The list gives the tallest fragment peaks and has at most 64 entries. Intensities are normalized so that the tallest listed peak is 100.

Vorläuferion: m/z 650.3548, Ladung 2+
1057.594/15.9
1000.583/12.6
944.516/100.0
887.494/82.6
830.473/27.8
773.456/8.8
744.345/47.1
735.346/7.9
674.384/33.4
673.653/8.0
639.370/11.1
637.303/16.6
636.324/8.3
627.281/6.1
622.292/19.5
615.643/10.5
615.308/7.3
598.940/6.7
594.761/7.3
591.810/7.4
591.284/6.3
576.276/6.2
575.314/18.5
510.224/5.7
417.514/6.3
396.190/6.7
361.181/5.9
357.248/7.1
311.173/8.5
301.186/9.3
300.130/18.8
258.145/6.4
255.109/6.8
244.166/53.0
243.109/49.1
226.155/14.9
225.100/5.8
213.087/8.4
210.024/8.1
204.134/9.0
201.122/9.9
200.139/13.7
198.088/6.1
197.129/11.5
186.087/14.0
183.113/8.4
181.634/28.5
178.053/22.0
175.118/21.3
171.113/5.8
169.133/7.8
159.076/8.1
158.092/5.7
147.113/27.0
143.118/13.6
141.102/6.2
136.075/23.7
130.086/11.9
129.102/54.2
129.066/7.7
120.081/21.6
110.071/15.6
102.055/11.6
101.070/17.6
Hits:
1. AGNLGGGVVTIE(cam)R (confidence 0.90)
Modified residues: carbamidomethylation on E12 | Elemental formula: C54H94N18O19 | Theoretical neutral mass: 1298.6943 Da | Intensity explained: 38% | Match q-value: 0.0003 | Neutral mass: 1298.695 Da | Order taken from the database: A1-G2, T10-I11
Peak identities: a2 101.070, b2 129.066, y1-NH3 158.092, y1 175.118, b3-H2O 225.100, b3 243.109, y2 361.181, b5-NH3 396.190, y4 575.314, y5 674.384, y6 773.456, y7 830.473, y8 887.494, y9 944.516, y10 1057.594

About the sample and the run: The sample under study is from Mus musculus. Sample details: material: keratinocytes; genotype: Cre-inducible TurboID-MAP3K1 transgenic. The peptides result from digestion with trypsin. Mass spectrometer Orbitrap Eclipse, fragmentation HCD.